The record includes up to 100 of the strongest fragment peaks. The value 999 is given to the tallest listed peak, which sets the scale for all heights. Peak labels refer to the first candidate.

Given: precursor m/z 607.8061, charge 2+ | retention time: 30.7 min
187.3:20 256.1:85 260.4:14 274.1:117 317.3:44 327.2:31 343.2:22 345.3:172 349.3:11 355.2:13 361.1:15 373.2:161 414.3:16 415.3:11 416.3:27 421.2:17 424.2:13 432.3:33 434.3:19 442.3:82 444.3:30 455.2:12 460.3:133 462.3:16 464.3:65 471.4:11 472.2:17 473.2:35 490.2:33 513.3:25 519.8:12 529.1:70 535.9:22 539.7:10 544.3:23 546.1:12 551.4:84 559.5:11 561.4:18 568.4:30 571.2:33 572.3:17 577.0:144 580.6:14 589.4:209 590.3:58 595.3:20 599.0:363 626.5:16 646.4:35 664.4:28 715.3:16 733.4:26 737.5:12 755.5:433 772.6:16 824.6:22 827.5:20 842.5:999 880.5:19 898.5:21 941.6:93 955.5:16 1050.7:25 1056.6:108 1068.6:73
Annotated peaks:
- 317.3: y3 +GLK
- 464.3: y4 +F
- 551.4: y5 +S
- 755.5: y7 +FG
- 842.5: y8 +S
- 941.6: y9 +V
- 1056.6: y10 +D
- 529.1: y10^2+
- 274.1: b3 +GTD
- 373.2: b4 +V
- 460.3: b5 +S
- 664.4: b7 +FG
- 898.5: b9 +SF
- 1068.6: b11 +GL
- 824.6: y8-H2O
- 256.1: b3-H2O
- 442.3: b5-H2O
- 589.4: b6-H2O
- 646.4: b7-H2O
- 733.4: b8-H2O
- 1050.7: b11-H2O
- 345.3: a4
- 432.3: a5
- 599.0: p-H2O^2+
First choice: GTDVSFGSFGLK, probability 99%
Molecular formula: C55H83N13O18 | Intensity explained: 79% | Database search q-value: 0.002 | Neutral mass: 1213.598 Da | Cleavage: one end was not made by the enzyme

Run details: Digestion: trypsin. Expect fragment mass errors of up to 0.5 m/z.